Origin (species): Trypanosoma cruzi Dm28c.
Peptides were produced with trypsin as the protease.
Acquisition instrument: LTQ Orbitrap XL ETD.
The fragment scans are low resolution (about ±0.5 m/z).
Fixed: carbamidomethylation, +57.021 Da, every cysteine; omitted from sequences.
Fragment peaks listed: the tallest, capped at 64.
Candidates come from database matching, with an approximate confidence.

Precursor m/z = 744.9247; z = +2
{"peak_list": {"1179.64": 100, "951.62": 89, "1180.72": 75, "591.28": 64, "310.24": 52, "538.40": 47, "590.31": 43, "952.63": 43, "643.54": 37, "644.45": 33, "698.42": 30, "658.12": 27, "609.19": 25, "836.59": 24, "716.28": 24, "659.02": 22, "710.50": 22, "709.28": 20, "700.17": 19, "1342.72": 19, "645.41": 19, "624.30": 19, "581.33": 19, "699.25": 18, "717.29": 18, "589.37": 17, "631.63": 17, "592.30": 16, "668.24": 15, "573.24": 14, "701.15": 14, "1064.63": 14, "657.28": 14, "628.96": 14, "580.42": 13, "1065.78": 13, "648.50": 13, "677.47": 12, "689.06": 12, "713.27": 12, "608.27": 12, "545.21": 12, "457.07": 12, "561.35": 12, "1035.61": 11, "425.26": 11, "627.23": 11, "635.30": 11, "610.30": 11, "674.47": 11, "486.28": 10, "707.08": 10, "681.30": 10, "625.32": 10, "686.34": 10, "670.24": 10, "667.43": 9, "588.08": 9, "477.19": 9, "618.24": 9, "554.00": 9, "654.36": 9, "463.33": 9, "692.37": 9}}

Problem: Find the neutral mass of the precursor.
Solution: Evaluating 2 × (m/z − 1.00728) gives 1487.835 Da.

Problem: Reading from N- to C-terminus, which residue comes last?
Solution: K, that is, lysine.

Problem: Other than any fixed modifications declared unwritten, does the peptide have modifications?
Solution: No modifications to list.

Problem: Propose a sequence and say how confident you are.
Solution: IIARPSVVDIDYK 99%

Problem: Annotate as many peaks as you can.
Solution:
310.24,y2
425.26,y3
538.40,y4
1035.61,y9
836.59,b8
951.62,b9
1064.63,b10
1179.64,b11
590.31,b11++
1342.72,b12
635.30,y5-H2O
952.63,b9 13C
1180.72,b11 13C

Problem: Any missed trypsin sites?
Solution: Zero.

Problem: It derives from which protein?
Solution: Uncharacterized protein (TCDM_10537, V5D2Y5), residues 52 to 64.

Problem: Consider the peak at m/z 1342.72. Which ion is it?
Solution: At m/z 1342.72 the ion is b12, which denotes the first 12 residues (IIARPSVVDIDY), charge 1+.